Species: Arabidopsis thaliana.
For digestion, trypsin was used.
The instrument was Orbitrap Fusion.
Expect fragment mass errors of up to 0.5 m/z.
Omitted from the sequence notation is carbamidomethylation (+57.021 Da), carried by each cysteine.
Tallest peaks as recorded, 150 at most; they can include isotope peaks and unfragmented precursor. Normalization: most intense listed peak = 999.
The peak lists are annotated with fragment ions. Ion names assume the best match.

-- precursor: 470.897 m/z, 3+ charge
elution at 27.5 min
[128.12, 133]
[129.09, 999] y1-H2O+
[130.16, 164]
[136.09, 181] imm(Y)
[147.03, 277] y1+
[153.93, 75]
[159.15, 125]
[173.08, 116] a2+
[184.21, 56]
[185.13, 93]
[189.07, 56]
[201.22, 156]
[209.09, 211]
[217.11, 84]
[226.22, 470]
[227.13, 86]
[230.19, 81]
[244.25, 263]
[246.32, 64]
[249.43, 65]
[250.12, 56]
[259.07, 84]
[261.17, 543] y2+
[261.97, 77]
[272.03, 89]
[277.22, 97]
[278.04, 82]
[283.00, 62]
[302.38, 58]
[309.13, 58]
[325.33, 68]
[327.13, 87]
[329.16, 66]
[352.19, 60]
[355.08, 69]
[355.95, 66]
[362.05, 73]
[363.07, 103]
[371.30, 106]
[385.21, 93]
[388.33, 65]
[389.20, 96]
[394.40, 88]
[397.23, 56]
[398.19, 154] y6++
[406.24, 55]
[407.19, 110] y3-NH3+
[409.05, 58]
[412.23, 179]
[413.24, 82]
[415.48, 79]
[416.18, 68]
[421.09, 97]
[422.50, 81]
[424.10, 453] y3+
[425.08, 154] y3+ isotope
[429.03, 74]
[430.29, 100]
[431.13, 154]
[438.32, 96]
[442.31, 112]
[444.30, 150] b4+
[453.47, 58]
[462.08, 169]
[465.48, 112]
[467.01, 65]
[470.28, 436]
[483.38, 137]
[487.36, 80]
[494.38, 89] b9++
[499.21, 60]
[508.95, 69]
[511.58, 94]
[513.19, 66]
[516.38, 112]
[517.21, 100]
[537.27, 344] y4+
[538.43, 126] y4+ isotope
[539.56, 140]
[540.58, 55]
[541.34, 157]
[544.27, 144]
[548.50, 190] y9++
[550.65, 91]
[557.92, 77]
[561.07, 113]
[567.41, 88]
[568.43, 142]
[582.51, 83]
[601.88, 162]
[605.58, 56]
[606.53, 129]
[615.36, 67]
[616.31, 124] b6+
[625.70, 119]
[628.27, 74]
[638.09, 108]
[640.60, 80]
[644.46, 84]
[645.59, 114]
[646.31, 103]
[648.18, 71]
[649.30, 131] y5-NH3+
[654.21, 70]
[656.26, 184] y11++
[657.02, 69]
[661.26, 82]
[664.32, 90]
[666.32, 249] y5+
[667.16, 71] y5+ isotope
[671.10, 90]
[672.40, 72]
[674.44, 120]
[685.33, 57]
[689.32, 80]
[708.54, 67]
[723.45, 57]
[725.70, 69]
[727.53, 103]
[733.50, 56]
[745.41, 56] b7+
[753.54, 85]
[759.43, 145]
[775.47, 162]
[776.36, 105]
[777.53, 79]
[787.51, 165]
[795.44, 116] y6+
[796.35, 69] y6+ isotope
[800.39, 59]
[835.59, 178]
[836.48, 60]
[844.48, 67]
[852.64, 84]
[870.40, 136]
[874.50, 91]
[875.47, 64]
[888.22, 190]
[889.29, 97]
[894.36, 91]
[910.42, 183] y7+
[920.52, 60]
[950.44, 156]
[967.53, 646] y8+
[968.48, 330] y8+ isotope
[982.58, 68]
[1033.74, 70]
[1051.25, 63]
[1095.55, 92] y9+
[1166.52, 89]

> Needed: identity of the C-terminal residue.
That is lysine (K).

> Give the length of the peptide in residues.
12 residues long.

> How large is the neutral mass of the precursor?
(m/z − 1.00728) × 3 = 1409.669 Da.

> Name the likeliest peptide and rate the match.
VTDKGDEELYNK, 0.99

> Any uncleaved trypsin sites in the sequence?
1, after K4.

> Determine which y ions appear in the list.
y1, y2, y3, y4, y5, y6, y7, y8, y9 and y11.